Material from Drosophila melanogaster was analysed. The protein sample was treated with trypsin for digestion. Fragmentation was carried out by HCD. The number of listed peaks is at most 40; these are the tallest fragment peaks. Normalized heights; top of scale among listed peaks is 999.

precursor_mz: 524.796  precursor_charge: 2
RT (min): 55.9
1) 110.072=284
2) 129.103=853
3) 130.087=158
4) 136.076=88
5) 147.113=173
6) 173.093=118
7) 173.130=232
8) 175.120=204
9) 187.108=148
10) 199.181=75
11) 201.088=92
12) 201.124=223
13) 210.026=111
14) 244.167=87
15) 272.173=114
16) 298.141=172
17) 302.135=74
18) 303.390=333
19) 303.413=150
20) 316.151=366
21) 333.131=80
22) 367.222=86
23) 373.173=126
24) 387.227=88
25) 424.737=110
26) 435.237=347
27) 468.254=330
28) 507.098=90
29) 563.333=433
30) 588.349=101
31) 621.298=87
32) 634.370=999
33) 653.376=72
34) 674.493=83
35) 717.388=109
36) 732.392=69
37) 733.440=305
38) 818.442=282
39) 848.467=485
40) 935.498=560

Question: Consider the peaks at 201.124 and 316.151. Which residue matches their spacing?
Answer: The interval measures 115.027 and matches aspartate (D), residue mass 115.027.

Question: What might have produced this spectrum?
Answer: ISDVAKYPR, probability 99%

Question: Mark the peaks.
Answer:
ion	m/z
imm. Y	136.076
a2	173.130
y1	175.120
b2	201.124
y2	272.173
b3-H2O	298.141
internal SDV	302.135
b3	316.151
y6++	367.222
internal SDVA	373.173
y7++	424.737
y3	435.237
y8++	468.254
y4	563.333
y5	634.370
y6	733.440
y7	848.467
y8	935.498

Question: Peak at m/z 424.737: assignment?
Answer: You are looking at y7++ at m/z 424.737, which corresponds to the last 7 residues (DVAKYPR), charge 2+.

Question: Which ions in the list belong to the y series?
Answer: y1, y2, y3, y4, y5, y6, y7 and y8.